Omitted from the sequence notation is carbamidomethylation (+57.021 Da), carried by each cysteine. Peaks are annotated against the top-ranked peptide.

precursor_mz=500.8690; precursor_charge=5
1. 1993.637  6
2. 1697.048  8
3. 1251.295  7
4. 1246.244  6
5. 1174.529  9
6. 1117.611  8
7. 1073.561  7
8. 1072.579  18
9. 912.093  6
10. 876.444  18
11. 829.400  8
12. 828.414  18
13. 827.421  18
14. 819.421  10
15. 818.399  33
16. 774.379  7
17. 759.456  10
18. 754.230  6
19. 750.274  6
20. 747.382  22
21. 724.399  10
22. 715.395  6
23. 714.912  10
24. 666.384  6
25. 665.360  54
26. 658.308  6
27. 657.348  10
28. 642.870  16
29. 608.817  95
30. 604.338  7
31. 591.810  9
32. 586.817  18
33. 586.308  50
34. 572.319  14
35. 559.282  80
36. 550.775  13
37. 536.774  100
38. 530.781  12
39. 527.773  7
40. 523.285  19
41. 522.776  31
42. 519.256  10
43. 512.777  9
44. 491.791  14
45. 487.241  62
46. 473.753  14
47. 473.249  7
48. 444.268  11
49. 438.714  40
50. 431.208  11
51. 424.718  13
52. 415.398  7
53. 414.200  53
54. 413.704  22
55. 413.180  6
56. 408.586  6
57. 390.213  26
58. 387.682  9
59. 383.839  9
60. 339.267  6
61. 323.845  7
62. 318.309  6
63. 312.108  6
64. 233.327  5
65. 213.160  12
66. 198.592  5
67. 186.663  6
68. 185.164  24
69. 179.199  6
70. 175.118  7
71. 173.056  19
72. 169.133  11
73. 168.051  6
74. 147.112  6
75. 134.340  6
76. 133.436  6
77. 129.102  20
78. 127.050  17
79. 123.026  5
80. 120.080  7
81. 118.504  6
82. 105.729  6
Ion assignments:
120.080 → imm. F
175.118 → y1
185.164 → int(VL-28)
213.160 → int(VL)
390.213 → y3
438.714 → b7(2+)
473.753 → y8(2+)
487.241 → b8(2+)
519.256 → y4
527.773 → b9-18(2+)
530.781 → y9(2+)
536.774 → b9(2+)
550.775 → y10-17(2+)
559.282 → y10(2+)
586.308 → b10(2+)
608.817 → y11(2+)
665.360 → y12(2+)
818.399 → y7
Peptide matches: {"VKDRDDFPVVLVGNKADLESQR": "99%"}
Molecular formula: C108H178N32O36
Precursor mass error: +0.2 ppm
Bonds covered: 12 of 21
Order not fixed by the main ion series: V1-F7, A16-L18, S20-Q21

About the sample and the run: The sample under study is from Homo sapiens. Enzymatic digestion was performed using trypsin. Fragmentation method: HCD.